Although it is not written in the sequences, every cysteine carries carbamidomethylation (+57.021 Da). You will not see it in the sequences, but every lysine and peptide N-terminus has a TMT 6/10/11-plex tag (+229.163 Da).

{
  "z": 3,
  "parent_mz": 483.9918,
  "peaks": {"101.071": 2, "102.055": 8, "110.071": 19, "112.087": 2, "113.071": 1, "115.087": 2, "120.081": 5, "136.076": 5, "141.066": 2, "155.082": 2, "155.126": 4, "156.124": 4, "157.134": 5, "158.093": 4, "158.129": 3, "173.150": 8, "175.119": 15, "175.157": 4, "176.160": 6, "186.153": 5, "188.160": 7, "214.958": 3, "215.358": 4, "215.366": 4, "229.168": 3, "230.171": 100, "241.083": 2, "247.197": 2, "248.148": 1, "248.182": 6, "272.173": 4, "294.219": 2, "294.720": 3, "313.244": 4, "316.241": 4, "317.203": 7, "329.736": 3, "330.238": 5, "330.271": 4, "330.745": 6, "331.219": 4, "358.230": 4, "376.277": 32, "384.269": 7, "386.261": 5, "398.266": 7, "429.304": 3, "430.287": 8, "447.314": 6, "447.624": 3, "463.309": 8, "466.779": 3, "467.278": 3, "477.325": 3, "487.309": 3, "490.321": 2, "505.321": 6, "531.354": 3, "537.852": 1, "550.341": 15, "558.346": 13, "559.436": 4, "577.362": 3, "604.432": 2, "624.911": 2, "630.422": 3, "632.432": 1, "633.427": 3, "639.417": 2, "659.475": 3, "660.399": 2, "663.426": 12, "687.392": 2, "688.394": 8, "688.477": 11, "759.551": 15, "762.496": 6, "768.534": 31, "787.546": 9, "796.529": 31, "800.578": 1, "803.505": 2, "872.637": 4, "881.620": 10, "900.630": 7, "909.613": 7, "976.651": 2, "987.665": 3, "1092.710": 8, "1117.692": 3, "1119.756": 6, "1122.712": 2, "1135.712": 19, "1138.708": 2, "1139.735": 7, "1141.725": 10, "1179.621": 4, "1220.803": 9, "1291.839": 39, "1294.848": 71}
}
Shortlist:
1) TKVLSSK (prob. 99%)
Modified residues: only the fixed ones
Monoisotopic mass: 1448.9535 Da
Error: +0.0 ppm
Share of listed intensity explained: 30%
Backbone bonds with an ion: 6 of 6
Measured neutral mass: 1448.954 Da
Order not shown by the fragments: none
Marked peaks: 230.171 cleaved tag, 376.277 y1, 550.341 y3, 759.551 a3, 663.426 y4, 688.477 b2, 787.546 b3, 463.309 y2, 900.630 b4, 762.496 y5, 1119.756 y6, 331.219 b1, 872.637 a4, 987.665 b5, 537.852 b6^2

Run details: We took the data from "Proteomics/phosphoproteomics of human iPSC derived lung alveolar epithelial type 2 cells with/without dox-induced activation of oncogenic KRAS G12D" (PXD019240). The sample was prepared from Homo sapiens. Sample details: strain: iPSC line with NKX2-1 GFP and SFTPC tdTomato reporters; material: iPSC-derived alveolar epithelial type 2 cells; genotype: doxycycline-inducible KRAS G12D in AAVS1; extract: whole proteome; tmt mix: doxycycline vs vehicle. The peptides result from digestion with trypsin. Data acquired on Q Exactive HF-X. Where isotope peaks gave a fragment's charge, it was converted to its singly charged m/z.